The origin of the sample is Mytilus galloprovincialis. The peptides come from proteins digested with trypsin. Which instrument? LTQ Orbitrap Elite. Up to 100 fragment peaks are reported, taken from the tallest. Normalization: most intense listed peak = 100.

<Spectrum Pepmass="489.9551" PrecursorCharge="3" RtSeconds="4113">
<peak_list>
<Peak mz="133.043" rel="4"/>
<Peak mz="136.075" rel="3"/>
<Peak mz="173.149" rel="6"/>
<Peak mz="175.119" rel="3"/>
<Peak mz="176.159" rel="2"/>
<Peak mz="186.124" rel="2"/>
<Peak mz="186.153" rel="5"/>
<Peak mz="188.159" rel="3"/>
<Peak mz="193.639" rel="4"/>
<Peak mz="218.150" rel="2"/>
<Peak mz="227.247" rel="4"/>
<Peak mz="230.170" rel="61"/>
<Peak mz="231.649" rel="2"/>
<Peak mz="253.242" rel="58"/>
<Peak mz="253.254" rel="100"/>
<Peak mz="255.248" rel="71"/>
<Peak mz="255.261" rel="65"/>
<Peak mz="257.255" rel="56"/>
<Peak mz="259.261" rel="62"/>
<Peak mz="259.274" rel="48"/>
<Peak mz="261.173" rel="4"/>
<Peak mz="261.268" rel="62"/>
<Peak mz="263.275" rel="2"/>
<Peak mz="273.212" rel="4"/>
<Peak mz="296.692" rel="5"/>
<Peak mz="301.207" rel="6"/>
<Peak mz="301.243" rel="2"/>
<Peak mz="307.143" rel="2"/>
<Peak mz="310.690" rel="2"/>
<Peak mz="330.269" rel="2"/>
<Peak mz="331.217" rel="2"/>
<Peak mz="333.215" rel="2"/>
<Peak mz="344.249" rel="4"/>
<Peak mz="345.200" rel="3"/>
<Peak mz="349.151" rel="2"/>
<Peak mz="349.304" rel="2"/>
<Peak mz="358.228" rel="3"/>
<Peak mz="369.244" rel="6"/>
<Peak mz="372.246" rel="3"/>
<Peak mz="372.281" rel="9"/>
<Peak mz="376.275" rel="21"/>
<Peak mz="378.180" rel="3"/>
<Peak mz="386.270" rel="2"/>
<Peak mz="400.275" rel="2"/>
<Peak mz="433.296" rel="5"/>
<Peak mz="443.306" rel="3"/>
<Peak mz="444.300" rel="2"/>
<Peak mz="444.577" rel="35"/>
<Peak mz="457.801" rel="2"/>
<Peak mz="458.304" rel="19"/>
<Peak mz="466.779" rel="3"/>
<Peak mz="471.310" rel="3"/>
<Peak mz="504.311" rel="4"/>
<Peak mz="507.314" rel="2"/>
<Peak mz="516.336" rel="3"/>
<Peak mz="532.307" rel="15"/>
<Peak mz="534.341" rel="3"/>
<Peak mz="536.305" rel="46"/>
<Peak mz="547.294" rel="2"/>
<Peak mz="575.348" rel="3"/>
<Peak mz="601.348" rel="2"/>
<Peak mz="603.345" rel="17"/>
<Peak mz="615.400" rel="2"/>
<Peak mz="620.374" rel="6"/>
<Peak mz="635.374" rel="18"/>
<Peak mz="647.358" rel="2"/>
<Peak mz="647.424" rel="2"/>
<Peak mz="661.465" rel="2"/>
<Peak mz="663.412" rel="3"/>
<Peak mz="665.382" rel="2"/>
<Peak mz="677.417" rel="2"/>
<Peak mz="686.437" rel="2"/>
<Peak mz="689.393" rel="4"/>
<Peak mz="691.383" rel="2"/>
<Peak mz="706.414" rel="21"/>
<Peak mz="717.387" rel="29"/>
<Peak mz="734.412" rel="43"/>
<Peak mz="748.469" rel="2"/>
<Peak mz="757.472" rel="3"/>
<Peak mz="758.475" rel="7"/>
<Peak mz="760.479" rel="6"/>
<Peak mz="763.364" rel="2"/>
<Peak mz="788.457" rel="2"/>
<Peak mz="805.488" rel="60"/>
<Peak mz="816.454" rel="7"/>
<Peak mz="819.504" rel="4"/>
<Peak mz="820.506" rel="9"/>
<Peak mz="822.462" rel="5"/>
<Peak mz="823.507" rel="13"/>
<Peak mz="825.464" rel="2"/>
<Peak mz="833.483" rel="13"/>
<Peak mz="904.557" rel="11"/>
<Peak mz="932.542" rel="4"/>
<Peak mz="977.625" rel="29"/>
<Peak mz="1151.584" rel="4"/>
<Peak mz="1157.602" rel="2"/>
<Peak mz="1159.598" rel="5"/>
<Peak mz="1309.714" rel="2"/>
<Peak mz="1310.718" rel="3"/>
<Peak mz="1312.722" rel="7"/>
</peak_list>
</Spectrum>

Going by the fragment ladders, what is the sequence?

The neutral mass calculated from the precursor m/z 489.9551 and charge 3+ is 1466.843 Da.

y series from the C-terminal end, starting value H2O + H+ (19.018):
y1 376.275: +357.257 = K(+229.16)
y2 536.305: +160.030 = C(+57.02)
y3 635.374: +99.069 = V
From the last y ion to the whole peptide (MH+): 832.48 = an unresolved gap

Start at 1.007 (a proton) and follow the b series from the N-terminus:
b1 386.270: +385.263 = R with the terminal +229.16
b3 620.374: +234.104 = a gap, perhaps A + Y, or F + S, or H + P
b4 734.412: +114.038 = N
b5 833.483: +99.071 = V
b6 932.542: +99.059 = V
End of the b ladder to MH+ - H2O: 517.30 = a gap, perhaps C(+57.02) + K(+229.16)

Putting the steps together: (+229.16)-R(234.104 Da)NVVC(+57.02)K(+229.16). This is not a full sequence.

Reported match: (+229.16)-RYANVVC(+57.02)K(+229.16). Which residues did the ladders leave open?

- YA: calculated 234.100, observed 234.104
Calculated mass 1466.843 Da; observed 1466.843 Da.

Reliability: confident, 99%
Identified fragments: 133.043 is imm. C(cam); 136.075 is imm. Y; 193.639 is b1++; 230.170 is intact tag; 310.690 is b3++; 376.275 is y1+; 386.270 is b1+; 466.779 is b6++; 532.307 is b2-NH3+; 536.305 is y2+; 603.345 is b3-NH3+; 620.374 is b3+; 635.374 is y3+; 706.414 is a4+; 717.387 is b4-NH3+; 734.412 is b4+; 805.488 is a5+; 816.454 is b5-NH3+; 833.483 is b5+; 904.557 is a6+; 932.542 is b6+